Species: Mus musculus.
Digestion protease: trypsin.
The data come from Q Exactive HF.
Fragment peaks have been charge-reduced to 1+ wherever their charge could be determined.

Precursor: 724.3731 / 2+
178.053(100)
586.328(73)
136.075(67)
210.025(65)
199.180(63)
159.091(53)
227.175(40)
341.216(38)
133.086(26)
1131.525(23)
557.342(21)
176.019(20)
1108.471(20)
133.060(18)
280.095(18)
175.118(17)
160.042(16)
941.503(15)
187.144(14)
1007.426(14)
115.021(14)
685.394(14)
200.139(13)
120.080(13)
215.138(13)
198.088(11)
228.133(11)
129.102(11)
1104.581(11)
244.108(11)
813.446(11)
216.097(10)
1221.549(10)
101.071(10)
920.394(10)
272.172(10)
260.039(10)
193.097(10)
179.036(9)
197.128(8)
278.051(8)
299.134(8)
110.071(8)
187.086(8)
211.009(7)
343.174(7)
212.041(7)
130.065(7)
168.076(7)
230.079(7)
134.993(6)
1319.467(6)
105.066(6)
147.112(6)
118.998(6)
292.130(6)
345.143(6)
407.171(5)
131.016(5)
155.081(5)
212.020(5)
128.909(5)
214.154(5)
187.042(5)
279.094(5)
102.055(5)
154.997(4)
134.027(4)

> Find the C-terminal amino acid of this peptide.
Arginine, R.

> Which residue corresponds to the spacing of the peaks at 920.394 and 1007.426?
Delta = 87.032; match: serine (S) (residue mass 87.032).

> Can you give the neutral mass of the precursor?
Mass (neutral) 1446.732 Da, computed as (m/z − 1.00728) × 2.

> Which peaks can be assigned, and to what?
175.118 y1, 272.172 y2, 920.394 y7, 1007.426 y8, 1108.471 y9, 1221.549 y10, 227.175 b2, 199.180 a2, 159.091 imm W

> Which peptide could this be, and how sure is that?
1) LIITSTNC(cam)WSPR	confident, 99%

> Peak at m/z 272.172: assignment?
m/z 272.172 corresponds to y2, i.e. the last 2 residues (PR), charge 1+.